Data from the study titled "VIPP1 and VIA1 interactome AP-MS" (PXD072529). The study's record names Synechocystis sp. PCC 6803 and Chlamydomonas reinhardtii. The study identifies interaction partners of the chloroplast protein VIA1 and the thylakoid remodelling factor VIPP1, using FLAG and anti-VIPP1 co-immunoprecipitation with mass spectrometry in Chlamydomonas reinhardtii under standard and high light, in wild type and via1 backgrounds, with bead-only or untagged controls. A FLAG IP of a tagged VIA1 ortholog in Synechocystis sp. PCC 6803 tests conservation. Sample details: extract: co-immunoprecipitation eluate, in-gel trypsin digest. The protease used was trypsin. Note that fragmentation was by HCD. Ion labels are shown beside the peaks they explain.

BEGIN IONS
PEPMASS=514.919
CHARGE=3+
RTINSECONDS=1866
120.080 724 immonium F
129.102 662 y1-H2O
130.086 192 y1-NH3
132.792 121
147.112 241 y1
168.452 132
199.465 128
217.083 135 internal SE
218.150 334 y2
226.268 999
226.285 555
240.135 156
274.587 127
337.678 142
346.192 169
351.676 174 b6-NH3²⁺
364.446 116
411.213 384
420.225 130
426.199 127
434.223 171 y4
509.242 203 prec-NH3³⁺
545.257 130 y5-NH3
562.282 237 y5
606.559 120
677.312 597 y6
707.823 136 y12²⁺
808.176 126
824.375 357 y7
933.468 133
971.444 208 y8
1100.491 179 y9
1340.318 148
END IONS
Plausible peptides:
- KGEKEFFDQSEAK 0.99
Elemental formula: C68H103N17O24 | Calculated mass: 1541.7362 Da | Backbone bonds with an ion: 9 of 12 | Protein: Uncharacterized protein (CHLRE_01g011000v5, A8HP90) | Position in protein: 163-175 | Protein's organism: Chlamydomonas reinhardtii | Precursor neutral mass: 1541.735 Da | Residues the ladder does not order: G2-K4, S10-E11